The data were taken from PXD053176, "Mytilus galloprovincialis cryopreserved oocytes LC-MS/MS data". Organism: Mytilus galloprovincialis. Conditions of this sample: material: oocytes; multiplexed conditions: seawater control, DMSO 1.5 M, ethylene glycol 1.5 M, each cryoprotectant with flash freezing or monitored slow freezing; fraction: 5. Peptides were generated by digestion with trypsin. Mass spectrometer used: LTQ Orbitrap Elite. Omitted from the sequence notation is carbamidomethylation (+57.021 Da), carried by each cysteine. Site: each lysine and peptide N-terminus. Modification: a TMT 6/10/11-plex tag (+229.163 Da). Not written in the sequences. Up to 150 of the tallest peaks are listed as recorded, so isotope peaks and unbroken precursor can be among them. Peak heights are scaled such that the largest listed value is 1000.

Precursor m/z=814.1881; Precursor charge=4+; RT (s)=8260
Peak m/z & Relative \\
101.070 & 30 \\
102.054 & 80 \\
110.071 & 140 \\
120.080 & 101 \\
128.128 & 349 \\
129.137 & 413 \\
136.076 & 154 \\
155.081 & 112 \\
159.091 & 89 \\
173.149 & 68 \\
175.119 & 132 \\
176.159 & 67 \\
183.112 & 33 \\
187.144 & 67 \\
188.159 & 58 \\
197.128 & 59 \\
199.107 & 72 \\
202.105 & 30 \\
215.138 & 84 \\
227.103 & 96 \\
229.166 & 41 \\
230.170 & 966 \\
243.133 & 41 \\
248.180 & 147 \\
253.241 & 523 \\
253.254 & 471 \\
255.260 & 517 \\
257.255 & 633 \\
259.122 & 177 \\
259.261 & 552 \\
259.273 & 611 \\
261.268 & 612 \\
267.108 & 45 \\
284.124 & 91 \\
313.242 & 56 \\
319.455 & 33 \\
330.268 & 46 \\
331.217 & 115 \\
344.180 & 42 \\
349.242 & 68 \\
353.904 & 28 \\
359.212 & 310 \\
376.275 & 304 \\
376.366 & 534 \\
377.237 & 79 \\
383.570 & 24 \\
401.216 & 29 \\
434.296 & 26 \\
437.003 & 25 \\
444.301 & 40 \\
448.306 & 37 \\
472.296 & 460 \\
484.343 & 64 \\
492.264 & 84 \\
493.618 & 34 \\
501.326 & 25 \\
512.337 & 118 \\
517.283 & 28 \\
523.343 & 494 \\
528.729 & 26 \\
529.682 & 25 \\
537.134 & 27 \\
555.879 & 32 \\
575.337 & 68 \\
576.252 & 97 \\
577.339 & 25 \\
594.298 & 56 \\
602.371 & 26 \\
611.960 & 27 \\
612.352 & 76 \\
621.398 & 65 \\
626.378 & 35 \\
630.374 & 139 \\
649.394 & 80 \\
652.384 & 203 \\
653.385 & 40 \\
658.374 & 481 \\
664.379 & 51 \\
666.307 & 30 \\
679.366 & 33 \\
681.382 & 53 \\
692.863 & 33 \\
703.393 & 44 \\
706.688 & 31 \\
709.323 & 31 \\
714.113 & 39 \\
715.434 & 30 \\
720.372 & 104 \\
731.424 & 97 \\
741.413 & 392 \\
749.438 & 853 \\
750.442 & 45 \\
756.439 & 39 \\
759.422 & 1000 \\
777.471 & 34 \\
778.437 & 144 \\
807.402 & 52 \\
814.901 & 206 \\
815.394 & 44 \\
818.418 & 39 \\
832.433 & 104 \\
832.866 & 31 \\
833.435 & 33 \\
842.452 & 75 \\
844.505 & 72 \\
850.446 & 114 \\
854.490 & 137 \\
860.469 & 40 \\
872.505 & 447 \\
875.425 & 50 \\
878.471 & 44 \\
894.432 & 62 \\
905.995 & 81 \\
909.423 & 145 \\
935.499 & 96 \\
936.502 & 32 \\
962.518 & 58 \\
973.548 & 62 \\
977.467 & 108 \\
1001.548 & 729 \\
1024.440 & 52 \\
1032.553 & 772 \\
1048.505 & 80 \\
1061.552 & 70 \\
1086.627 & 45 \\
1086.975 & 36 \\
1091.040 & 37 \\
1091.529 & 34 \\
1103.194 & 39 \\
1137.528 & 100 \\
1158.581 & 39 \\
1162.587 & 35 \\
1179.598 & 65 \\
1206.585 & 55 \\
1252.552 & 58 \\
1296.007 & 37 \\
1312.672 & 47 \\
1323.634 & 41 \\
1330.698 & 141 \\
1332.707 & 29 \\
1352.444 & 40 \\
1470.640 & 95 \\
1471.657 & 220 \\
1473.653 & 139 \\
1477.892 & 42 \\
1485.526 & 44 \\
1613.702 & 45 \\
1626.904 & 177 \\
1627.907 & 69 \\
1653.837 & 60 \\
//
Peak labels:
imm. E	102.054
imm. H	110.071
imm. F	120.080
reporter ion	128.128
reporter ion	129.137
PG internal	155.081
imm. W	159.091
TI-CO internal	187.144
TI-H2O internal	197.128
EP-CO internal	199.107
TI internal	215.138
EP internal	227.103
tag ion	230.170
IE internal	243.133
HE internal	267.108
EPG internal	284.124
a1	331.217
TIE internal	344.180
b1	359.212
y1	376.275
LWT internal	401.216
a2	444.301
b2	472.296
PGK internal	512.337
y2	523.343
NPGK internal	626.378
a3	630.374
PGKH internal	649.394
y3	652.384
y3 iso1	653.385
b3	658.374
GKHE internal	681.382
y4-H2O	731.424
b4-H2O	741.413
y4	749.438
y4 iso1	750.442
b4	759.422
PGKHE internal	778.437
a5	844.505
b5-H2O	854.490
y5-H2O	860.469
b5	872.505
y6	935.499
y6 iso1	936.502
y13++	962.518
a6	973.548
b6	1001.548
y7	1032.553
y15-H2O++	1061.552
b9	1330.698
Sequences that fit:
- ELWTIEITDNPGKHEPGEPEFK	99%
PTMs: only the fixed ones
Calculated mass: 3252.7275 Da
Mass error: -1.3 ppm
Matched intensity: 52%
Backbone bonds with an ion: 13 of 21
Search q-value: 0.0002
Source protein: Carboxypeptidase D (MGAL_10B083876, A0A8B6FJR5)
Protein positions: 304-325
Neutral mass: 3252.723 Da